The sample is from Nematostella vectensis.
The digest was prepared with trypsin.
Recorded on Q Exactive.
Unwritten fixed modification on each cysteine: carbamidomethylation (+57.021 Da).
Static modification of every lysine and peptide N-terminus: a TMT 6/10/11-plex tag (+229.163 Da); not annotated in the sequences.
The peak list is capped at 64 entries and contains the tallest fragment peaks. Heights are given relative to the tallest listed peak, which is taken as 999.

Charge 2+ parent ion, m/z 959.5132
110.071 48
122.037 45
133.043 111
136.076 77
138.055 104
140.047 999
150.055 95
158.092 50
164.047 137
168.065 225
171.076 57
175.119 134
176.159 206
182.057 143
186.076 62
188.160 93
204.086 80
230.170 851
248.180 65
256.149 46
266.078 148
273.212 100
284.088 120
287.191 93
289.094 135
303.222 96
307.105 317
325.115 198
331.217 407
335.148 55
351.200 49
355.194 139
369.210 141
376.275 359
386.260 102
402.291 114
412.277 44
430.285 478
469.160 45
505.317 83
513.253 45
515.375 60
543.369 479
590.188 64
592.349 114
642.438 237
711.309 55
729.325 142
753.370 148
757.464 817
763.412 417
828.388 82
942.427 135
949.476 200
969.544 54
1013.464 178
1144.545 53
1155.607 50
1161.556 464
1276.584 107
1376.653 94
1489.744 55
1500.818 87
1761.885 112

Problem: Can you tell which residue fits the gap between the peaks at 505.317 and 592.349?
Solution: The step is 87.032; serine (S) has residue mass 87.032 and matches it.

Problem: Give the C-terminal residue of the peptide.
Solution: Lysine (K).

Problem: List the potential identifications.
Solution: {"TVLVDPDADGNSEK": "99%"}

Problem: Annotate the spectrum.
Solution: 230.170 = cleaved tag | 303.222 = a1 | 331.217 = b1 | 376.275 = y1 | 402.291 = a2 | 412.277 = b2-H2O | 430.285 = b2 | 505.317 = y2 | 515.375 = a3 | 543.369 = b3 | 592.349 = y3 | 642.438 = b4 | 757.464 = b5 | 763.412 = y5 | 949.476 = y7 | 969.544 = b7 | 1155.607 = b9 | 1161.556 = y9 | 1276.584 = y10

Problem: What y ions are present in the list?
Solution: y1, y2, y3, y5, y7, y9 and y10.

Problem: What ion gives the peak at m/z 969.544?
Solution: The ion observed at m/z 969.544 is b7. It represents the first 7 residues (TVLVDPD), charge 1+.